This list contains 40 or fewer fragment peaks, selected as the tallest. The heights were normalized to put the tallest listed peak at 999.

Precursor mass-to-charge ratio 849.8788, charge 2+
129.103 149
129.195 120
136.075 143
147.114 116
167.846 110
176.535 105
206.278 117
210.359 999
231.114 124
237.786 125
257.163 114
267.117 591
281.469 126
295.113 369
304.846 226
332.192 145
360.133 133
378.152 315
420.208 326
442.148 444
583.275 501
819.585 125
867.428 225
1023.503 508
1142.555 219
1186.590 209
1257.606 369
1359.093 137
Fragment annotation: 129.103 y1-H2O; 136.075 Imm-Y; 147.114 y1; 231.114 b2-CH4SO; 267.117 a2; 295.113 b2; 378.152 b3-CH4SO; 420.208 y4; 442.148 b3; 583.275 y5; 867.428 y8; 1023.503 y10; 1186.590 y11; 1257.606 y12
Proposed peptide: M[Oxidation]FM[Oxidation]AYGVNAVYGTDK
Confidence in the match: near certain, 99%
Modifications: oxidation on M1 and oxidation on M3
Chemical formula: C75H111N17O24S2
Calculated monoisotopic mass: 1697.7429 Da
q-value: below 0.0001
Protein match: NAD-dependent malic enzyme 1 (mleA, P54572)
Precursor neutral mass: 1697.743 Da

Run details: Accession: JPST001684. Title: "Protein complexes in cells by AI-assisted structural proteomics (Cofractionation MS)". Taxon: Bacillus subtilis subsp. subtilis str. 168. Experimental condition: strain: 168. The proteins had been digested by trypsin. The mass spectrometer used for acquisition was Q Exactive.